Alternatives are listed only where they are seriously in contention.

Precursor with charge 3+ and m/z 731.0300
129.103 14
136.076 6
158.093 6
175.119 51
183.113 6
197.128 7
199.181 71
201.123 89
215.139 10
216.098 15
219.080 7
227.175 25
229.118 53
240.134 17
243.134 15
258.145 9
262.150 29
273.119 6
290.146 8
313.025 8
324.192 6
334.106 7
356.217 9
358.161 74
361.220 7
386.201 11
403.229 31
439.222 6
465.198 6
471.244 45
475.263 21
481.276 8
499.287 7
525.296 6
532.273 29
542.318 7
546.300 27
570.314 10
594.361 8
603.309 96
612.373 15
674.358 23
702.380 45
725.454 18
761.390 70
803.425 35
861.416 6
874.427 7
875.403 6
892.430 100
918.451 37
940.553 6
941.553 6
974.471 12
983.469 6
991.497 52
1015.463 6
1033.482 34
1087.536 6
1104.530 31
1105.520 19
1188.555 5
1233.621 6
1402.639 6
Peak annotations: 175.119 = y1 +R | 290.146 = y2 +D | 403.229 = y3 +L | 532.273 = y4 +E | 603.309 = y5 +A | 702.380 = y6 +V | 803.425 = y7 +T | 918.451 = y8 +D | 1033.482 = y9 +D | 227.175 = b2 +LI | 356.217 = b3 +E | 612.373 = b5 +KQ | 725.454 = b6 +I | 940.553 = b8 +SQ | 158.093 = y1-NH3 | 273.119 = y2-NH3 | 386.201 = y3-NH3 | 1015.463 = y9-H2O | 1402.639 = y13-CH4SO | 594.361 = b5-H2O | 199.181 = a2 | 183.113 = internal-IS-H2O | 201.123 = internal-IS | 215.139 = internal-IE-CO | 216.098 = internal-SQ | 219.080 = internal-M[Oxidation]A | 229.118 = internal-LD | 240.134 = internal-EK-H2O | 243.134 = internal-IE | 258.145 = internal-EK | 334.106 = internal-M[Oxidation]AD | 358.161 = internal-ELD | 499.287 = internal-IEKQ | 941.553 = b8 isotope
Proposed sequence: LIEKQISQM[Oxidation]ADDTVAELDR [0.90]
Modified residues: oxidation on M9; Formula: C91H155N25O35S; Calculated monoisotopic mass: 2190.0838 Da; Precursor error: -7.1 ppm; Backbone bonds with an ion: 14 of 18; Protein: Ribosome-recycling factor, mitochondrial (MRRF, Q96E11); Taxon: Homo sapiens

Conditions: Sampled organism(s): Homo sapiens. The enzyme used for digestion was trypsin. Precursors were fragmented using HCD.